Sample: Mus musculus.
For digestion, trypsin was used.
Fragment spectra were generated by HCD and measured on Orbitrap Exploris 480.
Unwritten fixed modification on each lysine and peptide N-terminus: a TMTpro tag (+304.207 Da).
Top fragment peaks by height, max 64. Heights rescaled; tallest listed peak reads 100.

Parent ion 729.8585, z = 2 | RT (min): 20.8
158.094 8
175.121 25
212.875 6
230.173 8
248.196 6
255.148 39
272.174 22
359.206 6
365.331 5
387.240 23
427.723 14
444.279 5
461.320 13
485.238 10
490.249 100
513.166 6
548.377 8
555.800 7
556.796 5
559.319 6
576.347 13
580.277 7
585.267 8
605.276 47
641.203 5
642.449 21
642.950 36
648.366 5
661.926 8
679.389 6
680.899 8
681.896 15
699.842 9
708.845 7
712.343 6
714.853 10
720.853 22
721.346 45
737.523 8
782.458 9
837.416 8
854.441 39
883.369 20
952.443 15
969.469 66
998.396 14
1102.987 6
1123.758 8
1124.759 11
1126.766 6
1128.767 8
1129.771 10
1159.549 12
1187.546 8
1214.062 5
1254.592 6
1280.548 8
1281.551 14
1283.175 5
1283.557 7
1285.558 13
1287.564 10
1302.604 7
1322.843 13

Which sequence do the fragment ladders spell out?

A neutral mass of 1457.702 Da follows from the precursor at m/z 729.8585 with charge 2+.

y series, reading in from the C-terminus, initial value water plus a proton (19.018):
y1 175.121: +156.103 = R
y2 272.174: +97.053 = P
y3 359.206: +87.032 = S
y4 490.249: +131.043 = M
y5 605.276: +115.027 = D
y7 883.369: +278.093 = a gap (could be D + Y, or F + M, or M + M(+15.99), in either order)
y8 998.396: +115.027 = D
Last y ion to MH+: 460.31 = R with the terminal +304.21

b series, read from the N-terminus, beginning at a proton (1.007):
b1 461.320: +460.313 = R with the terminal +304.21
b2 576.347: +115.027 = D
b4 854.441: +278.094 = a gap (could be D + Y, or F + M, or M + M(+15.99), in either order)
b5 969.469: +115.028 = D
b7 1187.546: +218.077 = a gap (could be A + M(+15.99), or M + S, in either order)
Remainder from the last b ion to MH+ minus water: 253.15 = a gap (could be P + R, in either order)

Sequence with mass gaps: RD[278.094 Da]DMSPR.

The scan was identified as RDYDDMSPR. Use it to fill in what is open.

YD accounts for the 278.094 gap (calc. 278.090).
Total: 1457.689 Da calculated, 1457.702 Da from the precursor.

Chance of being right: 99%
Matched peaks: 490.249 is y4, 969.469 is b5, 605.276 is y5, 721.346 is parent-17^2, 255.148 is y2-17, 854.441 is b4, 175.121 is y1, 272.174 is y2, 720.853 is parent-18^2, 883.369 is y7, 952.443 is b5-17, 998.396 is y8, 427.723 is b4^2, 461.320 is b1, 576.347 is b2, 1159.549 is a7, 485.238 is b5^2, 837.416 is b4-17, 158.094 is y1-17, 1187.546 is b7, 585.267 is b7-18^2, 559.319 is b2-17, 359.206 is y3